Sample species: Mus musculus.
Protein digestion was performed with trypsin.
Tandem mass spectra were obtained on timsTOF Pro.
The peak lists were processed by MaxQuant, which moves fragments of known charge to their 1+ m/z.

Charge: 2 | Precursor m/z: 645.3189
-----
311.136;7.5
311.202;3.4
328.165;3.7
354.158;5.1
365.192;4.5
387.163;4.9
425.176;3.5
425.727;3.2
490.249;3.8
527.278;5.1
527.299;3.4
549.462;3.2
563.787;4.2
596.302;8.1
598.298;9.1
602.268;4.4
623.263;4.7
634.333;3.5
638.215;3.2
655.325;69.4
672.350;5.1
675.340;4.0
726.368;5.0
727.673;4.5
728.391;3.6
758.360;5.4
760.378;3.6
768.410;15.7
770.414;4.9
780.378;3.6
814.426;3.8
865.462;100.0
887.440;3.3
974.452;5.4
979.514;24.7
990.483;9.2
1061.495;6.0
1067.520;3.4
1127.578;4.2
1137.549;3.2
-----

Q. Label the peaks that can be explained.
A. 527.278 y5; 598.298 y6; 655.325 y7; 328.165 y7 2+; 768.410 y8; 865.462 y9; 979.514 y10; 490.249 y10 2+; 563.787 y11 2+; 311.136 b2; 425.176 b3

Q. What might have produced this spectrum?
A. YFNPIGAHASGR, probability 99%

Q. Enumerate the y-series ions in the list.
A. y5, y6, y7, y8, y9, y10 and y11.

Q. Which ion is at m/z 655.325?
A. Identity of m/z 655.325: y7 - the last 7 residues (GAHASGR), charge 1+.

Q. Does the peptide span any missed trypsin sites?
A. No missed cleavages.